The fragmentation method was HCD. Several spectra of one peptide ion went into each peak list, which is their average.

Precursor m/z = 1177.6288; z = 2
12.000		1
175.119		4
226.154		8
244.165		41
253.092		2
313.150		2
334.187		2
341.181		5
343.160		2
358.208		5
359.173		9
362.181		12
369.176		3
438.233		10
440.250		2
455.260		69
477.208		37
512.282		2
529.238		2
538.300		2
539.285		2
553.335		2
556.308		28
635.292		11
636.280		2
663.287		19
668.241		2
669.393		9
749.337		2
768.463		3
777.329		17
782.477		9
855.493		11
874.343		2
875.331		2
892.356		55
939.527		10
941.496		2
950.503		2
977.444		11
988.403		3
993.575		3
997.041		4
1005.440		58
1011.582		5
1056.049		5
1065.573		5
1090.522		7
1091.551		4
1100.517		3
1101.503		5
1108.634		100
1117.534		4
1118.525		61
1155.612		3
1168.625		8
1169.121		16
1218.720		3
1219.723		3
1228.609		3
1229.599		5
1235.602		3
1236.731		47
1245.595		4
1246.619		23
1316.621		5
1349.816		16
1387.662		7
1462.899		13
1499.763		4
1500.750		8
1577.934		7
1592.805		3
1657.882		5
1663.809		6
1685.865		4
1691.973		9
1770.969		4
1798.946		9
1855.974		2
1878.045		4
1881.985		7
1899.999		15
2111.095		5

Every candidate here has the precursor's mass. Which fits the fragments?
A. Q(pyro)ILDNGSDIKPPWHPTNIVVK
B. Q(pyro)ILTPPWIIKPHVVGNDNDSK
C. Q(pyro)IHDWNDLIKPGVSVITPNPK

Candidate C. Matching b and y ions: 1 for A, 1 for B and 33 for C.

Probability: 0.99
Marked peaks: y2-H2O = 226.154, y2 = 244.165, int HD = 253.092, int TPN = 313.150, a3 = 334.187, y3-NH3 = 341.181, int NDL = 343.160, y3 = 358.208, b3 = 362.181, y4-NH3 = 438.233, int PGVSV = 440.250, y4 = 455.260, b4 = 477.208, int WNDL = 529.238, y5-H2O = 538.300, y5-NH3 = 539.285, int PGVSVI = 553.335, y5 = 556.308, a5 = 635.292, b5 = 663.287, y6 = 669.393, a6 = 749.337, y7 = 768.463, b6 = 777.329, y8 = 855.493, b7-H2O = 874.343, b7-NH3 = 875.331, b7 = 892.356, y17 2+ = 939.527, b17-H2O 2+ = 941.496, b17 2+ = 950.503, a8 = 977.444, y10-H2O = 993.575, y18 2+ = 997.041, b8 = 1005.440, y10 = 1011.582, b19 2+ = 1056.049, y19 2+ = 1065.573, a9 = 1090.522, b9-H2O = 1100.517, b9-NH3 = 1101.503, y11 = 1108.634, b9 = 1118.525, parent-H2O 2+ = 1168.625, parent-NH3 2+ = 1169.121, y12-H2O = 1218.720, y12-H2O M+1 = 1219.723, b10-H2O = 1228.609, b10-NH3 = 1229.599, y12 = 1236.731, b10 = 1246.619, y13 = 1349.816, y14 = 1462.899, b13 = 1499.763, b13 M+1 = 1500.750, y15 = 1577.934, a15 = 1657.882, b15 = 1685.865, y16 = 1691.973, a16 = 1770.969, b16 = 1798.946, y17 = 1878.045, b17-H2O = 1881.985, b17 = 1899.999, b19 = 2111.095